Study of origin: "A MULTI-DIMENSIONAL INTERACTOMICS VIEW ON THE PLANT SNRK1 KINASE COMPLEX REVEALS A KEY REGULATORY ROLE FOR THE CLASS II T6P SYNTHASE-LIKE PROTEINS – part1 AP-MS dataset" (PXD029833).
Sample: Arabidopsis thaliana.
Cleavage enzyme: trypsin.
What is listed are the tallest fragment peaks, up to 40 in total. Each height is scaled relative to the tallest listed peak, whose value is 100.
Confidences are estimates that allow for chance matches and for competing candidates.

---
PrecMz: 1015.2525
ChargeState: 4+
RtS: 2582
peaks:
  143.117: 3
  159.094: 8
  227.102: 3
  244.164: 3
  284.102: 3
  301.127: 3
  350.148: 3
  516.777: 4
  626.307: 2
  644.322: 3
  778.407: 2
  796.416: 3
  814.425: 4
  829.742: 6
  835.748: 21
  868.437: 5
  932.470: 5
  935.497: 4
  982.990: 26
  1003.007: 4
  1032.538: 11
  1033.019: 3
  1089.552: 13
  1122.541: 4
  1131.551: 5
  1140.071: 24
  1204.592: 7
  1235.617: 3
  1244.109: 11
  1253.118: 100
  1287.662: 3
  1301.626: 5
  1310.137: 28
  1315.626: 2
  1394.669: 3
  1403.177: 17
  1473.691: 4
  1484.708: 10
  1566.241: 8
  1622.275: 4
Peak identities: 244.16 (y2); 935.50 (y9); 1032.54 (y10); 516.78 (y10²⁺); 1287.66 (y13); 868.44 (y16²⁺); 932.47 (y17²⁺); 982.99 (y18²⁺); 1089.55 (y20²⁺); 1140.07 (y21²⁺); 1204.59 (y22²⁺); 1253.12 (y23²⁺); 835.75 (y23³⁺); 1310.14 (y24²⁺); 1403.18 (y25²⁺); 1484.71 (y26²⁺); 1566.24 (y27²⁺); 644.32 (b7); 814.43 (b9); 1131.55 (y21-NH3²⁺); 1244.11 (y23-H2O²⁺); 1301.63 (y24-NH3²⁺); 1394.67 (y25-NH3²⁺); 626.31 (b7-H2O); 796.42 (b9-H2O); 1235.62 (b12-H2O); 143.12 (a2); 227.10 (internal-PE); 301.13 (internal-WN); 350.15 (internal-YW); 159.09 (immonium W)
Candidate: GLIDGSTGILYYWNPETNVTQYERPSAPPPHSATTPK - strong, 90%
Theoretical neutral mass: 4056.9858 Da | Explained intensity: 92% | Residues whose order the peaks leave open: G1-T7, G8-I9, N18-V19, Y22-R24, P25-A27, P29-T35, P36-K37